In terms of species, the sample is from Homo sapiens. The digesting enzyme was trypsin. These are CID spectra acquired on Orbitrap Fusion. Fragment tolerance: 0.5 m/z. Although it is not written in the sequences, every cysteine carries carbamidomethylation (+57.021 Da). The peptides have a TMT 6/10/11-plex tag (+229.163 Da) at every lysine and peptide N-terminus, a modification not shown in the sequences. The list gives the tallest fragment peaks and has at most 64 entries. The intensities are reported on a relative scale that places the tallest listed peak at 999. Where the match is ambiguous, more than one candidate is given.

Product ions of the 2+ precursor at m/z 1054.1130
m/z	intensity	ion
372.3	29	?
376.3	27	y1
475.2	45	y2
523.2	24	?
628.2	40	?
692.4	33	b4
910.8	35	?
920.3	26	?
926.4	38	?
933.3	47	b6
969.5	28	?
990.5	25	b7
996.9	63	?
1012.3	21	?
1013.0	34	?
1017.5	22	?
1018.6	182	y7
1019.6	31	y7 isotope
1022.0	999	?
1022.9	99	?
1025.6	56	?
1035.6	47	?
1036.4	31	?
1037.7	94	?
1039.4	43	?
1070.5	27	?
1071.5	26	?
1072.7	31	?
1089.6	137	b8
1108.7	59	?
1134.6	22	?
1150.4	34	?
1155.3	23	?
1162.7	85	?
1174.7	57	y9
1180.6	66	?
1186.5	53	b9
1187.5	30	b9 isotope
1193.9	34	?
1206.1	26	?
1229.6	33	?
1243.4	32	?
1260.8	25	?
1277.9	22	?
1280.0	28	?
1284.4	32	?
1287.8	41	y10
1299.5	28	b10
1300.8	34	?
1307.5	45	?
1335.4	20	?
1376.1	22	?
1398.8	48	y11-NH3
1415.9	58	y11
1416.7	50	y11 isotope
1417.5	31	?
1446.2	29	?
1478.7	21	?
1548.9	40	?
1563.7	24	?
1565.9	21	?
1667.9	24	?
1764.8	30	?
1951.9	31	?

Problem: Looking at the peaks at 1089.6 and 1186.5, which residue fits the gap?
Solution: Measured gap 96.9 versus residue mass 97.1: a match to proline (P).

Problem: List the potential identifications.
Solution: SM(+15.99)LDQLGVPLYAVVK
Assignment confidence: very high

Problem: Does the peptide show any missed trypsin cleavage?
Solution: No missed sites.

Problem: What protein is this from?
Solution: Peroxiredoxin-like 2A (PRXL2A, Q9BRX8), residues 100 to 114.

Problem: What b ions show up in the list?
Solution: b4, b6, b7, b8, b9 and b10.